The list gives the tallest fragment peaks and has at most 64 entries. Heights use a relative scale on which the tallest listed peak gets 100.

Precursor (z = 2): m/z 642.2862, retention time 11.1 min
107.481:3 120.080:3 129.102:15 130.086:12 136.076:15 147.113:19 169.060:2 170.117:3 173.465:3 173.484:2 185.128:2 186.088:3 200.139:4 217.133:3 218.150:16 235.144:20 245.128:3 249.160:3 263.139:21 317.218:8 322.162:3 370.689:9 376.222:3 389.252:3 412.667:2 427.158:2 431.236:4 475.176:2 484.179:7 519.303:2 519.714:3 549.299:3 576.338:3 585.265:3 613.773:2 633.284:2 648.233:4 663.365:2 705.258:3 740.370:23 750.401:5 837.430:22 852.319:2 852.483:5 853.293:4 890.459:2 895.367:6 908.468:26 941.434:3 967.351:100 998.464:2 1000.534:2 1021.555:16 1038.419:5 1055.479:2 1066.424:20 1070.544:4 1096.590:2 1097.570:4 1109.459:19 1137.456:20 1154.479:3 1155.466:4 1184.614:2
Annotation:
y1 +K: 147.113
y2 +A: 218.150
y3 +V: 317.218
y9: 941.434
y10 +G: 998.464
y11 +G: 1055.479
y13 2+ +GG: 585.265
y14 2+ +G: 613.773
b9: 648.233
b10 +G: 705.258
b11 +F: 852.319
b12 +D: 967.351
b13 +V: 1066.424
b14 +A: 1137.456
y1-H2O: 129.102
y1-NH3: 130.086
y2-H2O: 200.139
a13: 1038.419
a14: 1109.459
prec-H2O 2+: 633.284
imm(F): 120.080
Top hit: GGGGGGPGEGFDVAK and a sodium ion in place of a proton (+21.982 Da), position not fixed by the fragments, strong, 90%
Neutral mass: 1282.558 Da

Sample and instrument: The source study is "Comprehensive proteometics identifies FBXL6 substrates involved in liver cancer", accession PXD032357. The sample was taken from Mus musculus. The study asks how FBXL6 overexpression in hepatocytes drives hepatocellular carcinoma by profiling ubiquitinated proteins. Liver tissues were compared: normal liver, tumour-adjacent tissue and HCC tumours from Fbxl6 LSL;Alb-Cre and Alb-Cre mice, with two replicates per tissue group. Experimental condition: material: liver tissue; health: hepatocellular carcinoma. The digestion used trypsin. Fragmentation by HCD; spectra measured on Orbitrap Fusion.